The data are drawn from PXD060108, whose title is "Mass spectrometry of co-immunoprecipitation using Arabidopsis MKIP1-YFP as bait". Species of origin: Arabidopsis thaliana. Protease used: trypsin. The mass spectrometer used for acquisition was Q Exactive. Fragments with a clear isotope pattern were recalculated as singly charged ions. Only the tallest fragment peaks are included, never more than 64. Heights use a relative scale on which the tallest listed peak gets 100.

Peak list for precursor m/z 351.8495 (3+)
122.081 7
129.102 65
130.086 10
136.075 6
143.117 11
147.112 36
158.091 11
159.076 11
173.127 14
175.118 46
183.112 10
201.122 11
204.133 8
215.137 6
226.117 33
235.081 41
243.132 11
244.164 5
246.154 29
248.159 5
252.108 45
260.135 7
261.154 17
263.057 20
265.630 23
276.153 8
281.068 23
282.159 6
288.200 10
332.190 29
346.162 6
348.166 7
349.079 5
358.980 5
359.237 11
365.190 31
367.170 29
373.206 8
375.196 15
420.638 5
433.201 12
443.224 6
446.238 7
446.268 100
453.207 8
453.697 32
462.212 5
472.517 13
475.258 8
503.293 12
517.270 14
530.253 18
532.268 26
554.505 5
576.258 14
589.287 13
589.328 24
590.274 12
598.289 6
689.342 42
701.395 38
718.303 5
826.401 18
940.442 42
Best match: INHLEDANK - very strong, 99%
Formula: C44H72N14O16; Monoisotopic mass: 1052.5251 Da; Error: +1.5 ppm; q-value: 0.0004; Order not fixed by the main ion series: E5-D6
Annotation: y1-H2O (129.102) | y1-NH3 (130.086) | y1 (147.112) | y2 (261.154) | y3 (332.190) | b3-NH3 (348.166) | b3 (365.190) | y8-NH3++ (462.212) | y5 (576.258) | y6 (689.342) | y7 (826.401) | y8 (940.442)